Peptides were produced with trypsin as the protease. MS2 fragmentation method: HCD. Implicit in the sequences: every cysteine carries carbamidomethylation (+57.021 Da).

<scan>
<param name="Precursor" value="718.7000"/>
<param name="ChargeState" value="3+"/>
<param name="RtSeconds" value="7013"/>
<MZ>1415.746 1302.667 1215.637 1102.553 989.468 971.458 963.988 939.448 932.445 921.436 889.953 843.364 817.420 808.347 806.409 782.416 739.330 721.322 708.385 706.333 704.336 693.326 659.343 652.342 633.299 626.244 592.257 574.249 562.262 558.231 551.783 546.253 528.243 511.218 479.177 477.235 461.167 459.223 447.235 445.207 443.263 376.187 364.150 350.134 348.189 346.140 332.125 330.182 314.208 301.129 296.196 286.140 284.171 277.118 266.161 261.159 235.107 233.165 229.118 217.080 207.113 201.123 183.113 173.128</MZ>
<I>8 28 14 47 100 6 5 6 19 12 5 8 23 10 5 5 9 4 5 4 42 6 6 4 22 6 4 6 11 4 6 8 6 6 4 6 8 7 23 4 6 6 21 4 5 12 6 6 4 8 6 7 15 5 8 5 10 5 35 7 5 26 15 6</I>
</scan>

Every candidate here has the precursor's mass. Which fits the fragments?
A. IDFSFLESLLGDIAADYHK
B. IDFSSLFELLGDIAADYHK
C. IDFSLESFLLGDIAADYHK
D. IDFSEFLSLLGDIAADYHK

D, namely IDFSEFLSLLGDIAADYHK. Matched fragment ions of the b and y series: 16 for A, 15 for B, 15 for C and 20 for D.

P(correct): 99%
Ion assignments: y9 (989.468), y10 (1102.553), y6 (704.336), b2 (229.118), y12 (1302.667), a2 (201.123), y7 (817.420), y3 (447.235), y5 (633.299), int. FSE (364.150), y8 (932.445), y2 (284.171), y11 (1215.637), b8-18 (921.436), int. FSE-18 (346.140), y4 (562.262), int. FS (235.107), b6 (739.330), y2-18 (266.161), int. YH (301.129), y13 (1415.746), int. LGD (286.140), int. SE (217.080), y9-18 (971.458), int. SEFL (477.235), b3 (376.187), int. LSL-18 (296.196), y10^2 (551.783), int. DFS-18 (332.125), int. FSEF (511.218), b8 (939.448), b5-18 (574.249), y16^2 (889.953), a3 (348.189), int. FL-28 (233.165), int. EF (277.118), y13^2 (708.385), int. FS-28 (207.113), int. FL (261.159), int. LSL (314.208), b4-18 (445.207), b5 (592.257), int. DFSE (479.177), b6-18 (721.322), int. DFS (350.134)